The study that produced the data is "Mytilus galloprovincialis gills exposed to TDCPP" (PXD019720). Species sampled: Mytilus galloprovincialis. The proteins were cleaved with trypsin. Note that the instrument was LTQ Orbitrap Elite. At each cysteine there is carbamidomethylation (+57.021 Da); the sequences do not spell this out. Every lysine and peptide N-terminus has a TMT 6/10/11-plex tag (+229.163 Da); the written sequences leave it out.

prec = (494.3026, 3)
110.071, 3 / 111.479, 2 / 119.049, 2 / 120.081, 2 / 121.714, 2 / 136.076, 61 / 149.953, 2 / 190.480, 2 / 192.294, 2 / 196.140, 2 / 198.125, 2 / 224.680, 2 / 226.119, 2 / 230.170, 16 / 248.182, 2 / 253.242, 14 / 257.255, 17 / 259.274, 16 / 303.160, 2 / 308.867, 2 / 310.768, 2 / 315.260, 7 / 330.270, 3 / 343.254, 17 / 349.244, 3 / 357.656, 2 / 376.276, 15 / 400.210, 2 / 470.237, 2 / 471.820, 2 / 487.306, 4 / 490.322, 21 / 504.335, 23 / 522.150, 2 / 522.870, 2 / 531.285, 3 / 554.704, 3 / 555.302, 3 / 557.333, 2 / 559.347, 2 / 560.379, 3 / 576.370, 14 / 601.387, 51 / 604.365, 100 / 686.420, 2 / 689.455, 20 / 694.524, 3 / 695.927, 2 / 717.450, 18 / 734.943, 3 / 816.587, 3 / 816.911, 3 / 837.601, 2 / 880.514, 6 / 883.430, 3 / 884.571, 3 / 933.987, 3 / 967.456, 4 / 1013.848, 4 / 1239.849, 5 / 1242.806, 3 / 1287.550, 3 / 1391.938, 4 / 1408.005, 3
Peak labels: immonium F 120.081, immonium Y 136.076, internal PQ-CO 198.125, internal PQ 226.119, tag ion 230.170, a1 315.260, b1 343.254, y1 376.276, y2-NH3 487.306, b2 490.322, y2 504.335, a3 576.370, y3 601.387, b3 604.365, a4 689.455, b4 717.450, b5 880.514
Proposed sequence: IFNIYPQK, 99%
Elemental formula: C66[13C]8H115N13[15N]2O16
Monoisotopic mass: 1479.8855 Da
Precursor error: +0.3 ppm
Share of listed intensity explained: 71%
Protein match: dihydropyrimidinase (MGAL_10B083983, A0A8B6H9E3)
Species: Mytilus galloprovincialis
Neutral mass: 1479.886 Da